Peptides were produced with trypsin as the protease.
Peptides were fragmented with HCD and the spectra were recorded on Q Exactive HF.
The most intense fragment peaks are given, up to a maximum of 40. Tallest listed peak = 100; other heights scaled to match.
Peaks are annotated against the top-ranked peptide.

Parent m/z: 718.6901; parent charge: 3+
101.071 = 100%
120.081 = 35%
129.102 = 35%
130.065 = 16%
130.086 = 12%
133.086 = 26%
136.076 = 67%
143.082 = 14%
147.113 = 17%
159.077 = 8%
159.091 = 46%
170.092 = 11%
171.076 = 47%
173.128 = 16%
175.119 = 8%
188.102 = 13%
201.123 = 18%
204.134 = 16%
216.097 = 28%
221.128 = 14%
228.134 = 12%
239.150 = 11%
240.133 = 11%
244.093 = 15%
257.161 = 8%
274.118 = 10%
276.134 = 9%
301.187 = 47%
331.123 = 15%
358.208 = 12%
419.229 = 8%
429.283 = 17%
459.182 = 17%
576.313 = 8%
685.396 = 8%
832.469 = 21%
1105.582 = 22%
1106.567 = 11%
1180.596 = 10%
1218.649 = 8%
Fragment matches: a1 (101.07) | immonium F (120.08) | y1-18 (129.10) | y1-17 (130.09) | immonium Y (136.08) | y1 (147.11) | immonium W (159.09) | internal LS-28 (173.13) | a2 (188.10) | internal LS (201.12) | y2 (204.13) | b2 (216.10) | internal IN (228.13) | internal QD (244.09) | internal QK (257.16) | internal SW (274.12) | internal FQ (276.13) | y3 (301.19) | internal SQD (331.12) | y4 (429.28) | b4 (459.18) | y6 (685.40) | y7 (832.47) | y9 (1105.58) | y10 (1218.65)
Top hit: [Carbamidomethyl]-ASQDINSYLSWFQQKPGK (65%)
Measured neutral mass: 2153.048 Da